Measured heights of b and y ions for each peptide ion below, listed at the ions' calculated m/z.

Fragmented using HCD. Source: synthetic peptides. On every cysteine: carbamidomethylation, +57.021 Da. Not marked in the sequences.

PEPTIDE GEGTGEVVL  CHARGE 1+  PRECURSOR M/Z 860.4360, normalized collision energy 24
• mass: 187.071 | y: 1 | label: b2
• mass: 231.170 | y: 2 | label: y2
• mass: 244.093 | y: 1 | label: b3
• mass: 330.239 | y: 1 | label: y3
• mass: 345.140 | y: 6 | label: b4
• mass: 402.162 | y: 1 | label: b5
• mass: 459.281 | y: 2 | label: y4
• mass: 516.303 | y: 3 | label: y5
• mass: 531.205 | y: 17 | label: b6
• mass: 617.350 | y: 3 | label: y6
• mass: 630.273 | y: 80 | label: b7
• mass: 674.372 | y: 11 | label: y7
• mass: 729.341 | y: 100 | label: b8

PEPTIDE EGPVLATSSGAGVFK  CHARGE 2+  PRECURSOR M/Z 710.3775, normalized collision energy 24
• mass: 147.113 | y: 4 | label: y1
• mass: 187.071 | y: 2 | label: b2
• mass: 284.124 | y: 5 | label: b3
• mass: 294.181 | y: 15 | label: y2
• mass: 383.193 | y: 22 | label: b4
• mass: 393.250 | y: 3 | label: y3
• mass: 450.271 | y: 16 | label: y4
• mass: 496.277 | y: 38 | label: b5
• mass: 519.285 | y: 1 | label: y11++
• mass: 521.308 | y: 3 | label: y5
• mass: 567.314 | y: 18 | label: b6
• mass: 578.330 | y: 10 | label: y6
• mass: 617.346 | y: 38 | label: y13++
• mass: 645.856 | y: 3 | label: y14++
• mass: 665.362 | y: 14 | label: y7
• mass: 668.361 | y: 5 | label: b7
• mass: 752.394 | y: 27 | label: y8
• mass: 755.393 | y: 2 | label: b8
• mass: 853.441 | y: 55 | label: y9
• mass: 924.479 | y: 100 | label: y10
• mass: 1037.563 | y: 43 | label: y11
• mass: 1126.574 | y: 2 | label: b13
• mass: 1136.631 | y: 3 | label: y12

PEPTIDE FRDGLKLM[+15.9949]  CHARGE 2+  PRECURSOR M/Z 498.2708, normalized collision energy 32
• mass: 166.053 | y: 67 | label: y1
• mass: 279.137 | y: 33 | label: y2
• mass: 304.177 | y: 7 | label: b2
• mass: 359.206 | y: 5 | label: b6++
• mass: 407.232 | y: 20 | label: y3
• mass: 415.748 | y: 54 | label: b7++
• mass: 419.204 | y: 8 | label: b3
• mass: 424.737 | y: 3 | label: y7++
• mass: 476.225 | y: 4 | label: b4
• mass: 577.338 | y: 4 | label: y5
• mass: 589.309 | y: 48 | label: b5
• mass: 692.365 | y: 7 | label: y6
• mass: 717.404 | y: 100 | label: b6
• mass: 830.488 | y: 24 | label: b7

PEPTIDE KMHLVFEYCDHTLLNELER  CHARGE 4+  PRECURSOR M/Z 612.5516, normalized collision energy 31
• mass: 175.119 | y: 35 | label: y1
• mass: 199.104 | y: 7 | label: b3++
• mass: 255.646 | y: 16 | label: b4++
• mass: 260.143 | y: 6 | label: b2
• mass: 304.162 | y: 29 | label: y2
• mass: 305.181 | y: 35 | label: b5++
• mass: 378.715 | y: 26 | label: b6++
• mass: 387.211 | y: 3 | label: y6++
• mass: 397.202 | y: 55 | label: b3
• mass: 417.246 | y: 51 | label: y3
• mass: 443.236 | y: 19 | label: b7++
• mass: 487.553 | y: 4 | label: b11+++
• mass: 510.286 | y: 74 | label: b4
• mass: 521.236 | y: 14 | label: b12+++
• mass: 521.580 | y: 10 | label: y12+++
• mass: 524.768 | y: 5 | label: b8++
• mass: 546.288 | y: 37 | label: y4
• mass: 562.807 | y: 17 | label: y9++
• mass: 609.354 | y: 45 | label: b5
• mass: 620.320 | y: 8 | label: y10++
• mass: 660.331 | y: 77 | label: y5
• mass: 700.335 | y: 34 | label: y11++
• mass: 730.826 | y: 12 | label: b11++
• mass: 756.423 | y: 15 | label: b6
• mass: 773.415 | y: 52 | label: y6
• mass: 781.350 | y: 23 | label: b12++
• mass: 781.867 | y: 100 | label: y12++
• mass: 837.892 | y: 55 | label: b13++
• mass: 846.388 | y: 62 | label: y13++
• mass: 885.465 | y: 14 | label: b7
• mass: 886.499 | y: 43 | label: y7
• mass: 894.434 | y: 12 | label: b14++
• mass: 919.923 | y: 97 | label: y14++
• mass: 951.456 | y: 11 | label: b15++
• mass: 969.457 | y: 9 | label: y15++
• mass: 987.547 | y: 35 | label: y8
• mass: 1015.977 | y: 7 | label: b16++
• mass: 1124.606 | y: 11 | label: y9
• mass: 1239.633 | y: 12 | label: y10
• mass: 1399.663 | y: 6 | label: y11

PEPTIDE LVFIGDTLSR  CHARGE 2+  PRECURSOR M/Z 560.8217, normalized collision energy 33
• mass: 175.119 | y: 4 | label: y1
• mass: 213.160 | y: 49 | label: b2
• mass: 262.151 | y: 3 | label: y2
• mass: 360.228 | y: 17 | label: b3
• mass: 375.235 | y: 2 | label: y3
• mass: 476.283 | y: 25 | label: y4
• mass: 591.310 | y: 7 | label: y5
• mass: 648.331 | y: 100 | label: y6
• mass: 761.415 | y: 42 | label: y7
• mass: 908.484 | y: 97 | label: y8
• mass: 1007.552 | y: 5 | label: y9

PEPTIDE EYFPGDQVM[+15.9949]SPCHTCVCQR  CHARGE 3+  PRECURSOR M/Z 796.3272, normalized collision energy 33
• mass: 175.119 | y: 8 | label: y1
• mass: 293.113 | y: 66 | label: b2
• mass: 303.178 | y: 2 | label: y2
• mass: 440.182 | y: 3 | label: b3
• mass: 463.208 | y: 11 | label: y3
• mass: 480.711 | y: 6 | label: y7++
• mass: 560.726 | y: 2 | label: y8++
• mass: 562.277 | y: 8 | label: y4
• mass: 609.252 | y: 23 | label: y9++
• mass: 652.768 | y: 20 | label: y10++
• mass: 722.307 | y: 19 | label: y5
• mass: 726.286 | y: 20 | label: y11++
• mass: 775.820 | y: 18 | label: y12++
• mass: 823.355 | y: 31 | label: y6
• mass: 839.849 | y: 15 | label: y13++
• mass: 897.363 | y: 14 | label: y14++
• mass: 925.874 | y: 38 | label: y15++
• mass: 960.414 | y: 14 | label: y7
• mass: 974.400 | y: 100 | label: y16++
• mass: 1047.934 | y: 14 | label: y17++
• mass: 1120.444 | y: 3 | label: y8
• mass: 1217.497 | y: 30 | label: y9
• mass: 1304.529 | y: 15 | label: y10
• mass: 1451.565 | y: 3 | label: y11